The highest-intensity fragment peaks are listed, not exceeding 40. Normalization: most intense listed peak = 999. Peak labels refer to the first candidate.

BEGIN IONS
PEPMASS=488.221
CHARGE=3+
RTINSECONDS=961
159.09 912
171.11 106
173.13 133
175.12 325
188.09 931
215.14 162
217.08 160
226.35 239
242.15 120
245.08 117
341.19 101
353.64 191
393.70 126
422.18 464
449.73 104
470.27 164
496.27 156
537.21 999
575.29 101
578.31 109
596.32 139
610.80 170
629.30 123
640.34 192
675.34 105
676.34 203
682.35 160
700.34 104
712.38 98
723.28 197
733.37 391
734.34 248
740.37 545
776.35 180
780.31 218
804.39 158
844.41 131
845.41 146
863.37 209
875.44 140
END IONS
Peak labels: y1 = 175.12, y3 = 422.18, y4 = 537.21, y5 = 723.28, y6 = 780.31, b3 = 341.19, b6 = 596.32, b8 = 740.37, y5-NH3(2+) = 353.64, b6-H2O = 578.31, a8 = 712.38, imm W = 159.09
Best match: SPRPGTSGWDSC[+57.0215]R
Estimated confidence: 99%
Modified residues: carbamidomethylation on C12
Chemical formula: C59H91N21O21S
Matched intensity: 45%
Organism: Homo sapiens
Specificity: one end was not made by the enzyme

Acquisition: This sample is of Homo sapiens origin. Pan-14-3-3 antibody immunoprecipitation from 1 mg lysate on protein A/G magnetic beads, on-bead trypsin digestion, C18 desalting; nanoLC C18 50 cm, 68 min gradient, Orbitrap Exploris 480, DDA HCD positive mode. Sample conditions: strain: MCF7; material: cells; extract: pan-14-3-3 immunoprecipitation. The digest was prepared with trypsin. How were the spectra acquired? On Orbitrap Exploris 480, using HCD.